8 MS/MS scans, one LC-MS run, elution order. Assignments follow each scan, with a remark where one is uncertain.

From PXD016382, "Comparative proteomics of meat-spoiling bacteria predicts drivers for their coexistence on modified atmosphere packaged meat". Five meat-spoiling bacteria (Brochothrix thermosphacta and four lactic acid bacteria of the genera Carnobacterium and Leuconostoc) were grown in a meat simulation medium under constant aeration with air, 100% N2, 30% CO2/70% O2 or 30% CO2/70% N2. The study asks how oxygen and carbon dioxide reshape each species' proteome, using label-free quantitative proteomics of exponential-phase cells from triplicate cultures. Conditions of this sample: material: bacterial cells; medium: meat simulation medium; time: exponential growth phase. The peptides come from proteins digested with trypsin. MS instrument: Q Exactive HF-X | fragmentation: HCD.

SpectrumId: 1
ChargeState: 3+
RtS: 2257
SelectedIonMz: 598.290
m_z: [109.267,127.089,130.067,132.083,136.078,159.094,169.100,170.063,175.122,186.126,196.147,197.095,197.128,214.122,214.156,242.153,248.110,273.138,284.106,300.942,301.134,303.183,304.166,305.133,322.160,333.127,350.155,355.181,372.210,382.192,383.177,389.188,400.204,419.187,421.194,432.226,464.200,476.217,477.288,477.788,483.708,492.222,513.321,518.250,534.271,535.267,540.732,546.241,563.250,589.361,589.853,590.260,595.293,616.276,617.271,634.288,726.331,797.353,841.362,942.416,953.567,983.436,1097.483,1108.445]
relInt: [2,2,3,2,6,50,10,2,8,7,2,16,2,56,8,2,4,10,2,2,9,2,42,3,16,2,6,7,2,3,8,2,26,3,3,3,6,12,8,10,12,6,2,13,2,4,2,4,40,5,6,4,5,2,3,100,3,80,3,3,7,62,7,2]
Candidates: {"GVHTLGSQATDMYEGAR": "high"}
Annotated peaks: 136.078 (immonium Y); 175.122 (y1); 303.183 (y3); 382.192 (b8-NH3^2); 432.226 (y4); 534.271 (b11^2); 595.293 (y5); 634.288 (y12-H2O^2); 726.331 (y6); 841.362 (y7); 942.416 (y8)
Apparently also in the isolation window: VNWYASGDER/2 at m/z 598.78, with 214.122 (b2); 304.166 (y2); 400.204 (b3); 476.217 (y4); 563.250 (y5); 797.353 (y7); 983.436 (y8); 1097.483 (y9)

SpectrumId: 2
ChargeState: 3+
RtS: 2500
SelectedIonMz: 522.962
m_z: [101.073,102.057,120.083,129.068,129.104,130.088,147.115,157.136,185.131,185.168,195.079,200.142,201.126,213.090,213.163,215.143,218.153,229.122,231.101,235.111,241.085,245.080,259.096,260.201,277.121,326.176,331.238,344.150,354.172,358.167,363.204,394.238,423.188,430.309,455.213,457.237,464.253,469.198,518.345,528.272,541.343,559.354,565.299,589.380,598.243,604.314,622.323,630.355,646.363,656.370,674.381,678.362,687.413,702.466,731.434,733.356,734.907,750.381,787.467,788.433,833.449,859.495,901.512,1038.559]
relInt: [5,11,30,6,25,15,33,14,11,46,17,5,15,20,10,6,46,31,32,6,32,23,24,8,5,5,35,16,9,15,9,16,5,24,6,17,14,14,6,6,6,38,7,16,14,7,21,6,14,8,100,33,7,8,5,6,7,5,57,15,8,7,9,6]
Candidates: {"KYILAIDQGTTSTR": "low", "KYILALDQGTTSTR": "low"}
I/L variants: identical fragment masses.
Annotated peaks for the first candidate: 101.073 (immonium Q); 363.204 (y3); 464.253 (y4); 518.345 (b4); 565.299 (y5); 589.380 (b5); 604.314 (y6-H2O); 622.323 (y6); 646.363 (b12^2); 702.466 (b6); 733.356 (y7-NH3); 750.381 (y7)
Apparently also in the isolation window: EELDEVIAK/2 at m/z 523.28, with 147.115 (y1); 218.153 (y2); 259.096 (b2); 331.238 (y3); 430.309 (y4); 559.354 (y5); 674.381 (y6); 787.467 (y7)

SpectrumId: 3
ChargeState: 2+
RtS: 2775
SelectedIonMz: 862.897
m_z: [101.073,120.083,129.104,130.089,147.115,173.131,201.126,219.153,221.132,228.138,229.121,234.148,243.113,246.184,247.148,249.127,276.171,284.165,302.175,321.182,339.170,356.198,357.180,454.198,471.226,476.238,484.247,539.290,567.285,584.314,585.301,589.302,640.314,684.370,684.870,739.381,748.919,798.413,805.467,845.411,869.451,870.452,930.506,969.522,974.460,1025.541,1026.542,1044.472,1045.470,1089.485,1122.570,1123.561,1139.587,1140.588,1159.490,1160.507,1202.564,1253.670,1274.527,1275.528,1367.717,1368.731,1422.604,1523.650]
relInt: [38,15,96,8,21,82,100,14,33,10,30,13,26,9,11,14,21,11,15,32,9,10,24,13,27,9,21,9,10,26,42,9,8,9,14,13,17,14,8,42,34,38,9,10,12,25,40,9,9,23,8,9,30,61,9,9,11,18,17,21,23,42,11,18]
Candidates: {"VFEM[Oxidation]LDEPDEIDTR": "high"}
Annotated peaks: 120.083 (immonium F); 219.153 (a2); 247.148 (b2); 276.171 (y2); 845.411 (y7); 974.460 (y8); 1089.485 (y9); 1202.564 (y10)

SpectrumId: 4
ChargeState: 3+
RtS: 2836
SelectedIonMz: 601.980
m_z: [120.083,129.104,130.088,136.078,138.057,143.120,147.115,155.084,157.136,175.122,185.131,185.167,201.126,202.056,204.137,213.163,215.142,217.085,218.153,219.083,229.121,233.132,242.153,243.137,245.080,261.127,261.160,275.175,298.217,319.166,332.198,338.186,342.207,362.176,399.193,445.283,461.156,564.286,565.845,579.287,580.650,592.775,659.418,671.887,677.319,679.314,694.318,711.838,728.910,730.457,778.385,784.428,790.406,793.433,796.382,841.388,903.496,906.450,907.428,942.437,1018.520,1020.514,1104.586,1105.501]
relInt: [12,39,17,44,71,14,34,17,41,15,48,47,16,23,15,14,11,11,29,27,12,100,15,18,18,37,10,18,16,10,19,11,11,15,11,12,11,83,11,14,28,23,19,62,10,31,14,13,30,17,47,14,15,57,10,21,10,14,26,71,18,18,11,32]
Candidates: {"IVDETDIDILDDKGDK": "high"}
Annotated peaks: 129.104 (y1-H2O); 130.088 (y1-NH3); 147.115 (y1); 185.167 (a2); 213.163 (b2); 319.166 (y3); 677.319 (y6); 790.406 (y7); 796.382 (y14^2); 903.496 (y8); 1018.520 (y9)
Apparently also in the isolation window: AM[Oxidation]ENPDRPFTAIIGGAK/3 at m/z 601.98, with 218.153 (y2); 219.083 (b2); 275.175 (y3); 332.198 (y4); 445.283 (y5); 730.457 (y8)

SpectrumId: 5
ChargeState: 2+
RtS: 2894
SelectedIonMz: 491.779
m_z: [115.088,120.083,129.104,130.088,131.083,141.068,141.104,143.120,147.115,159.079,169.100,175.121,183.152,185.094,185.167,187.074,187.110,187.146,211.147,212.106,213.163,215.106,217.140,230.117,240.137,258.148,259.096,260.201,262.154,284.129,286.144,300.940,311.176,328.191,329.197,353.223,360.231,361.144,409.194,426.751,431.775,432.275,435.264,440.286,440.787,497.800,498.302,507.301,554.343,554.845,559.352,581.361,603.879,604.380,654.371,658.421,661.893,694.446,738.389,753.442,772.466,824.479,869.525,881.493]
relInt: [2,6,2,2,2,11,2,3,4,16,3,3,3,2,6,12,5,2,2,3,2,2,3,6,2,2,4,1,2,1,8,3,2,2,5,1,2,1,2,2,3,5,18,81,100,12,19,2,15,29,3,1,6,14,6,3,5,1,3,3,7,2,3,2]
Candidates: {"TGAVFFNVK": "high"}
Annotated peaks: 120.083 (immonium F); 129.104 (y1-H2O); 130.088 (y1-NH3); 131.083 (a2); 141.068 (b2-H2O); 147.115 (y1); 159.079 (b2); 212.106 (b3-H2O); 230.117 (b3); 311.176 (b4-H2O); 360.231 (y3); 507.301 (y4); 654.371 (y5); 753.442 (y6); 824.479 (y7); 881.493 (y8)
Apparently also in the isolation window: LPNVAEVIK/2 at m/z 491.81, with 211.147 (b2); 260.201 (y2); 559.352 (y5); 658.421 (y6); 772.466 (y7); 869.525 (y8)

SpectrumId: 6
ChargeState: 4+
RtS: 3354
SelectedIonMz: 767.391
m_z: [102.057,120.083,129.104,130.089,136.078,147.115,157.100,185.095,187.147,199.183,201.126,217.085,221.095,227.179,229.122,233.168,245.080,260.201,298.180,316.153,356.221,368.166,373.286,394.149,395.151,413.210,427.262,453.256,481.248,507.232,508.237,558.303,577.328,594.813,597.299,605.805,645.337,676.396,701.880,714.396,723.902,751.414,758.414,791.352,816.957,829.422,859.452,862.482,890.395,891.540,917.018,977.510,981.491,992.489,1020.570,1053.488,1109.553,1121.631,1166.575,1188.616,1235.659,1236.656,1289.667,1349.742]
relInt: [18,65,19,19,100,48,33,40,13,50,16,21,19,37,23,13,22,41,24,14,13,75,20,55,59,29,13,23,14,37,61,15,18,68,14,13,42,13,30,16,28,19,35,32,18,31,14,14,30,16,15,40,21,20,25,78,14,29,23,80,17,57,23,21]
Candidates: {"ILEAMGVDYIDESEVLTPADEEHHLLK": "very high"}
Annotated peaks: 102.057 (immonium E); 129.104 (y1-H2O); 130.089 (y1-NH3); 136.078 (immonium Y); 147.115 (y1); 187.147 (y3^2); 199.183 (a2); 227.179 (b2); 260.201 (y2); 316.153 (SEV internal); 356.221 (b3); 373.286 (y3); 427.262 (b4); 453.256 (y7^2); 558.303 (b5); 594.813 (y10^2); 645.337 (y11^2); 701.880 (y12^2); 714.396 (b7); 751.414 (y13^2); 829.422 (b8); 859.452 (y15^2); 981.491 (y17^2); 992.489 (b9); 1188.616 (y10); 1289.667 (y11)

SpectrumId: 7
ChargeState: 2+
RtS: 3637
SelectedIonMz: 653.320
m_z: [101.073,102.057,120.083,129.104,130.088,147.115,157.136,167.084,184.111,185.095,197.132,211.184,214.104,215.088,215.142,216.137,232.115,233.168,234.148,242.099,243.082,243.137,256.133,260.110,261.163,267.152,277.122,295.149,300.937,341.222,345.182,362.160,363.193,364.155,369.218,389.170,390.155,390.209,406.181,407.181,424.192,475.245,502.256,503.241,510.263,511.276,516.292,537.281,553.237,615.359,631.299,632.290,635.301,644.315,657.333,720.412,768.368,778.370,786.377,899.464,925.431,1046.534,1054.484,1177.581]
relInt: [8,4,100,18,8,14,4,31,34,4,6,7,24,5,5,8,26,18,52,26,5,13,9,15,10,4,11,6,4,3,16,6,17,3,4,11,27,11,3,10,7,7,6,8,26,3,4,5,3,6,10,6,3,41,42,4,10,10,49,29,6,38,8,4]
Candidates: {"QMFLEFFESK": "very high"}
Annotated peaks: 101.073 (a1); 102.057 (immonium E); 120.083 (immonium F); 129.104 (y1-H2O); 130.088 (y1-NH3); 147.115 (y1); 215.142 (LE-CO internal); 216.137 (y2-H2O); 232.115 (a2); 233.168 (FL-CO internal); 234.148 (y2); 242.099 (b2-H2O); 243.082 (b2-NH3); 243.137 (LE internal); 260.110 (b2); 261.163 (FL internal); 267.152 (FF-CO internal); 277.122 (EF internal); 295.149 (FF internal); 345.182 (y3-H2O); 363.193 (y3); 364.155 (FES internal); 389.170 (b3-H2O); 390.155 (b3-NH3); 390.209 (FLE internal); 406.181 (EFF-H2O internal); 407.181 (b3); 424.192 (EFF internal); 502.256 (b4-H2O); 503.241 (b4-NH3); 510.263 (y4); 537.281 (FLEF internal); 553.237 (EFFE internal); 631.299 (b5-H2O); 632.290 (b5-NH3); 644.315 (p-H2O^2); 657.333 (y5); 768.368 (y6-H2O); 778.370 (b6-H2O); 786.377 (y6); 899.464 (y7); 1046.534 (y8); 1054.484 (b8-H2O); 1177.581 (y9)

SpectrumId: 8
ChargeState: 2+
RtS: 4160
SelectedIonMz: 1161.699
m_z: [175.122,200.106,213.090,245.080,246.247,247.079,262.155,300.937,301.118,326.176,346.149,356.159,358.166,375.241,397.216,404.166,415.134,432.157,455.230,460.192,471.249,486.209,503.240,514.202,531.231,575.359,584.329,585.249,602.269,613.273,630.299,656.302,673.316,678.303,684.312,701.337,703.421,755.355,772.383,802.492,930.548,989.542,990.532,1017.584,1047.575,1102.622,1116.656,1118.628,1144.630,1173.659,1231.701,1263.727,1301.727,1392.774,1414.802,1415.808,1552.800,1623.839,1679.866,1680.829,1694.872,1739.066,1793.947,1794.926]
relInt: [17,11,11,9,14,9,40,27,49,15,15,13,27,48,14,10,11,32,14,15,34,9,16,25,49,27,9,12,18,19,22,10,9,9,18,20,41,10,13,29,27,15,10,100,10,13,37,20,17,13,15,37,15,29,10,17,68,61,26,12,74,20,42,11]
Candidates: {"LIDELPIIALLATQAEGTTVIK": "low"}
Annotated peaks: 471.249 (b4); 584.329 (b5); 1047.575 (y10); 1118.628 (y11); 1231.701 (y12); 1415.808 (y14); 1739.066 (y17)